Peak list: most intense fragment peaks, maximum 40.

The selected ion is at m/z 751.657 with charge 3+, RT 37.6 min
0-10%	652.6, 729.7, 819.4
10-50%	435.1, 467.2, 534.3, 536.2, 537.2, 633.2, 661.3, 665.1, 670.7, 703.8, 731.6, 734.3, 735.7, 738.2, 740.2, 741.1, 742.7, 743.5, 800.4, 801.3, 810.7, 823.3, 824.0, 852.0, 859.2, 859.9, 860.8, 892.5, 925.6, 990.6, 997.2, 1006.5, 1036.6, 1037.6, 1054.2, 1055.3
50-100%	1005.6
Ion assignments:
* 435.1 = y3 +C(cam)KQ
* 534.3 = y4 +V
* 633.2 = y5 +V
* 925.6 = y15²⁺
* 703.8 = y17³⁺ +VC(cam)
* 1054.2 = b18²⁺
* 743.5 = y6-H2O
* 810.7 = y13²⁺ or b14²⁺
* 1005.6 = y16²⁺ or y8
Matches:
  GSVC(cam)DDNWGEKEDQVVC(cam)KQ (0.90)
Modifications: carbamidomethylation on C4 and carbamidomethylation on C17 | Molecular formula: C91H141N27O36S2 | Share of listed intensity explained: 37% | Bonds covered: 6 of 18 | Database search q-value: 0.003 | From protein: CD5 antigen-like (CD5L, O43866) | Position in protein: 266-284 | Taxon: Homo sapiens | Precursor neutral mass: 2251.949 Da | Residues whose order the peaks leave open: G1-S2, V3-C4, D5-Q14, C17-K18

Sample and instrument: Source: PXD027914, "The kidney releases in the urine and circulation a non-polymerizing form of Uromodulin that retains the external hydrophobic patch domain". The biological source of the sample is Homo sapiens. Proteolysis was carried out with chymotrypsin. How were the ions fragmented? By CID. Expect fragment mass errors of up to 0.5 m/z.